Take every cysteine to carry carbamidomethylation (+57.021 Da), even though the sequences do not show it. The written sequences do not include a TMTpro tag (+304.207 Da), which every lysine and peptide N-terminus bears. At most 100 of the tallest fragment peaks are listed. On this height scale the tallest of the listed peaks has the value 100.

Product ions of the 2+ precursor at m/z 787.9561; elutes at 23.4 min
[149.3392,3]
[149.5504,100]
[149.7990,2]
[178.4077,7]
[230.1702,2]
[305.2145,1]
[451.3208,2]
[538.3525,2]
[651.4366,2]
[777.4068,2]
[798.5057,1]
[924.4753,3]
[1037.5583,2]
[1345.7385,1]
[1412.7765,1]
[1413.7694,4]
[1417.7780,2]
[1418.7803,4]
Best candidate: TEQNFISK [0.90]
Chemical formula: C58[13C]14H117N13[15N]4O21
Mass error: +1.0 ppm
Backbone bonds with an ion: 4 of 7
Protein match: S-formylglutathione hydrolase (ESD, P10768)
Protein's organism: Homo sapiens
Precursor neutral mass: 1573.898 Da
Specificity: one end was not made by the enzyme
Order not fixed by the main ion series: T1-N4
Peak labels: 451.3208 -> y1, 538.3525 -> y2, 651.4366 -> y3, 798.5057 -> y4, 777.4068 -> b4, 924.4753 -> b5, 1037.5583 -> b6, 305.2145 -> whole tag

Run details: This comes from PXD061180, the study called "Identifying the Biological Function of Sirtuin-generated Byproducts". Sample organism: Homo sapiens. Conditions of this sample: strain: HCT116; material: cell lysate; extract: soluble fraction after 48-58 °C heat gradient; multiplexed treatments: water control, O-acetyl-ADP-ribose, ADP-ribose, nicotinamide, NAD, AMP (1 mM each). The digesting enzyme was trypsin. The peptide ions were fragmented by HCD; the mass spectrometer was Orbitrap Fusion Lumos.